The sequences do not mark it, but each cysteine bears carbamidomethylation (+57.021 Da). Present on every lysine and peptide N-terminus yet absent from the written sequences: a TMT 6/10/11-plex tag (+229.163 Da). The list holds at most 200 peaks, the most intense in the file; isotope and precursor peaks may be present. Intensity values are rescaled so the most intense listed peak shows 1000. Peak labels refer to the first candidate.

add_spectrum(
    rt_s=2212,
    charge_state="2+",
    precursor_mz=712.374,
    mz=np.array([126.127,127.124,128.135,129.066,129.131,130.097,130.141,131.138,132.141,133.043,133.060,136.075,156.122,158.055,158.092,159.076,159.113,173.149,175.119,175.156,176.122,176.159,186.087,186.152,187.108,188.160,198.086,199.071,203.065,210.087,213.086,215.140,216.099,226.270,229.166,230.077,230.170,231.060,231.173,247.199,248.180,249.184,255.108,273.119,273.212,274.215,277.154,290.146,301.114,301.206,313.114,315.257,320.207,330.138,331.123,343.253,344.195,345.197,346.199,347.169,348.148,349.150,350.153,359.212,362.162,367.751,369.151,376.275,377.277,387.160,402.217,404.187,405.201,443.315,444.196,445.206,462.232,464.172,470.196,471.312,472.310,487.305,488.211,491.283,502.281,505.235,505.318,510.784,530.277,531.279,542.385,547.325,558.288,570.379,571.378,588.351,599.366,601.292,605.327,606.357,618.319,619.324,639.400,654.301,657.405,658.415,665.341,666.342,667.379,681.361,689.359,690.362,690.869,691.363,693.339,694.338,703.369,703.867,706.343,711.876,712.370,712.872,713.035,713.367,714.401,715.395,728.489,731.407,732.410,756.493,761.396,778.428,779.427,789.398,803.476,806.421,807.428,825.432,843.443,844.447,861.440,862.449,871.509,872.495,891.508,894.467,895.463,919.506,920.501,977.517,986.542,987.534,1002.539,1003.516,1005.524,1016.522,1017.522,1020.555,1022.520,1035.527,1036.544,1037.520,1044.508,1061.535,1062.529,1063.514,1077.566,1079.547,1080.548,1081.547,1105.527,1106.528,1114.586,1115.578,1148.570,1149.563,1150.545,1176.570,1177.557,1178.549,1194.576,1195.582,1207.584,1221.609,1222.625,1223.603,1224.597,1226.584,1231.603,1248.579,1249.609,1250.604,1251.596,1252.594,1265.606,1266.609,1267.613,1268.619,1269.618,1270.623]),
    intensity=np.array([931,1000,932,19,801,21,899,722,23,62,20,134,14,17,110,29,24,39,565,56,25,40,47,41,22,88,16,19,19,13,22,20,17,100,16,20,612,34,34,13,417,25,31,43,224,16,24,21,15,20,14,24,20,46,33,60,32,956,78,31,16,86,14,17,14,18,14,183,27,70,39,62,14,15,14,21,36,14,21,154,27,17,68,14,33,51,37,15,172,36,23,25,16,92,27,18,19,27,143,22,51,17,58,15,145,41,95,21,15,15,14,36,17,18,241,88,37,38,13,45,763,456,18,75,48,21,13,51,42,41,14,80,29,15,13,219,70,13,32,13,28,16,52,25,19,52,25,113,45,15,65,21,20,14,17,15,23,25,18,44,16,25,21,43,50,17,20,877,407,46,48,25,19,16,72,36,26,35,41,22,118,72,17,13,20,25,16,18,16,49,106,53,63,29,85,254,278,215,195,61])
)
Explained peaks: y1 +R (175.119), y2 +D (290.146), y3 +G (347.169), y4 +G (404.187), y5 +T (505.235), y6 +L (618.319), y7 +L (731.407), y8 +Y (894.467), y9 +Q (1022.520), y10 +G (1079.547), b1 +D (345.197), b2 +G (402.217), b3 +Q (530.277), b4 +Y (693.339), b5 +L (806.421), b6 +L (919.506), b7 +T (1020.555), b8 +G (1077.566), y1-NH3 (158.092), y2-NH3 (273.119), y3-NH3 (330.138), y4-NH3 (387.160), y5-NH3 (488.211), y6-NH3 (601.292), y10-H2O (1061.535), y10-NH3 (1062.529), b5-NH3 (789.398), b7-H2O (1002.539), b10-H2O (1231.603), a3 (502.281), a4 (665.341), a5 (778.428), a6 (891.508), prec-H2O++ (703.369), prec++ (712.370), TG internal (159.076), GQ internal (186.087), TGG-H2O internal (198.086), LT internal (215.140), TGG internal (216.099), GGD internal (230.077), YL internal (277.154), TGGD internal (331.123), GQY internal (349.150), GQYL internal (462.232), YLLT internal (491.283), imm(Y) (136.075), tag ion (230.170), tag reporter (126.127), tag reporter (127.124), tag reporter (128.135), tag reporter (129.131), tag reporter (130.141), tag reporter (131.138), tag reporter isotope (132.141), y1 isotope (176.122), tag ion isotope (231.173), b1 isotope (346.199), GQY internal isotope (350.153), b3 isotope (531.279), y6 isotope (619.324), a4 isotope (666.342), b4 isotope (694.338), prec-H2O++ isotope (703.867), prec++ isotope (712.872), y7 isotope (732.410), a5 isotope (779.427), b5 isotope (807.428), y8 isotope (895.463), b6 isotope (920.501), y10 isotope (1080.548), y10 2nd isotope (1081.547)
Candidate peptides: {"DGQYLLTGGDR": "firm, 99%"}
PTMs: only the fixed ones | Formula: C58[13C]4H99N16[15N]O21 | Monoisotopic mass: 1422.7306 Da | Bond coverage: 10 of 10 | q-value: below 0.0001 | Measured neutral mass: 1422.733 Da

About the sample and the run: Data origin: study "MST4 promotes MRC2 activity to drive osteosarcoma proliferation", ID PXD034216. The sample was prepared from Homo sapiens. Conditions of this sample: strain: SaOS-2; material: osteosarcoma cells; tmt mix: MST4 overexpression and empty vector control, three replicates each. The digestion used trypsin. Mass spectrometer: Orbitrap Fusion. Fragmentation method: HCD.